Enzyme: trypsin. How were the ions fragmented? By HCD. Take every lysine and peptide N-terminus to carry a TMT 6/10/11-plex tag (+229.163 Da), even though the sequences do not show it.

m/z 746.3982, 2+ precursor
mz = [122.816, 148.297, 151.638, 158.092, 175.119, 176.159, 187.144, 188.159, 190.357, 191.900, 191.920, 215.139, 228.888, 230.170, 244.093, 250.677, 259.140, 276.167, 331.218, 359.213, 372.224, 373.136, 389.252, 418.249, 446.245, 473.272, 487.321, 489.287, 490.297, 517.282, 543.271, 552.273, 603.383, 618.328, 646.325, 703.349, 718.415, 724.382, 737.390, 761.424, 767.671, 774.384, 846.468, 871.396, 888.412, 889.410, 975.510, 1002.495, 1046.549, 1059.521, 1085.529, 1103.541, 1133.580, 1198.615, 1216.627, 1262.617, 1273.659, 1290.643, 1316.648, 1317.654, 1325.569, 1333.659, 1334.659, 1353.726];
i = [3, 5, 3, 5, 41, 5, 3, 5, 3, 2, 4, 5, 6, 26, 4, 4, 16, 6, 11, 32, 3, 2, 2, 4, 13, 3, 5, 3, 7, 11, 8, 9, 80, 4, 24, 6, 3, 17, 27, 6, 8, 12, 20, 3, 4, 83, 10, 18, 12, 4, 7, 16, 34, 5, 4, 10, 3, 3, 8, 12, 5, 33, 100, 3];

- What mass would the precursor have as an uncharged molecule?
  1490.782 Da; that is (m/z − 1.00728) times 2.

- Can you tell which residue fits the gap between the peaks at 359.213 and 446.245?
  It works out to 87.032, which fits serine (S) (residue mass 87.032).

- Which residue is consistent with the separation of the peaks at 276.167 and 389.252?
  The separation is 113.085, consistent with leucine or isoleucine (L/I) at residue mass 113.084.

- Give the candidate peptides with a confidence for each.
  ESAEGADITLTR
How sure: secure, 99%

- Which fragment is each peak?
  889.410 [b7] | 603.383 [y5] | 175.119 [y1] | 1133.580 [y11] | 359.213 [b1] | 737.390 [parent-H2O^2] | 230.170 [intact tag] | 646.325 [b4] | 846.468 [y8] | 1002.495 [b8] | 1103.541 [b9] | 259.140 [y2-NH3] | 446.245 [b2] | 774.384 [b6] | 1046.549 [y10] | 517.282 [b3] | 331.218 [a1] | 975.510 [y9] | 1085.529 [b9-H2O] | 490.297 [y4] | 703.349 [b5] | 276.167 [y2] | 158.092 [y1-NH3] | 1198.615 [b10-H2O] | 215.139 [IT internal] | 618.328 [a4] | 1216.627 [b10] | 418.249 [a2] | 244.093 [GAD internal] | 718.415 [y6] | 489.287 [a3] | 871.396 [b7-H2O] | 372.224 [y3-NH3] | 187.144 [IT-CO internal] | 473.272 [y4-NH3] | 389.252 [y3] | 373.136 [EGAD internal]